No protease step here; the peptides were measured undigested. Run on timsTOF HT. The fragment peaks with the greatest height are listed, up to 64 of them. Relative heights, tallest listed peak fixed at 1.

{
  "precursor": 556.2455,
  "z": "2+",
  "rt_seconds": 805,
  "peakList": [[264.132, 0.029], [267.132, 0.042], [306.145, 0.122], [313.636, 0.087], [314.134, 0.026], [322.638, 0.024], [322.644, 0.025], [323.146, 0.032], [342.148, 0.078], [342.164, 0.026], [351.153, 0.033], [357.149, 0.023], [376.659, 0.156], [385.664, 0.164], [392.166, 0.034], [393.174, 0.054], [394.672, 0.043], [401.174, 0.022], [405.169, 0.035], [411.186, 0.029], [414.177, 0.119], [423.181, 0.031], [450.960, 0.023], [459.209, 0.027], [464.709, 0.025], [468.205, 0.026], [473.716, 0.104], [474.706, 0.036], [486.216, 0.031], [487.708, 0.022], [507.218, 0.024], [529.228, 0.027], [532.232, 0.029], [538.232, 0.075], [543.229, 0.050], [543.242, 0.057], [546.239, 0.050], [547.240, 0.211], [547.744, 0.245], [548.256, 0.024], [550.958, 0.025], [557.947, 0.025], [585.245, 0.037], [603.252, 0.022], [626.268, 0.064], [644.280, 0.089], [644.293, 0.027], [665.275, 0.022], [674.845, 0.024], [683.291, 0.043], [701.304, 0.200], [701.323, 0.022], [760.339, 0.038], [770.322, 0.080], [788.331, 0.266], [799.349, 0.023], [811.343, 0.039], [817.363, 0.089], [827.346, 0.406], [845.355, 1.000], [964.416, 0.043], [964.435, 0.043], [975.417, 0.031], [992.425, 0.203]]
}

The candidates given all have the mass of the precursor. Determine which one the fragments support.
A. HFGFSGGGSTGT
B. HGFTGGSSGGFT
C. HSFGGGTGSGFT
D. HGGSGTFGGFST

Best fit: C
Per candidate, the matched b and y ions number 4 for A, 10 for B, 16 for C and 7 for D.

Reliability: near certain
Peaks accounted for:
- y2, 267.13
- y3-H2O, 306.15
- b7-H2O^2+, 313.64
- b7^2+, 322.64
- b8-H2O^2+, 342.15
- b8^2+, 351.15
- b9-H2O^2+, 385.66
- y4-H2O, 393.17
- b9^2+, 394.67
- y4, 411.19
- b10-H2O^2+, 414.18
- b10^2+, 423.18
- y5, 468.21
- b5, 486.22
- b11-H2O^2+, 487.71
- b6, 543.23
- parent-H2O^2+, 547.24
- parent-H2O^2+ 13C, 547.74
- y7, 626.27
- b7, 644.28
- y8, 683.29
- b8, 701.30
- a9, 760.34
- b9-H2O, 770.32
- b9, 788.33
- a10, 817.36
- b10-H2O, 827.35
- b10, 845.36
- b11, 992.43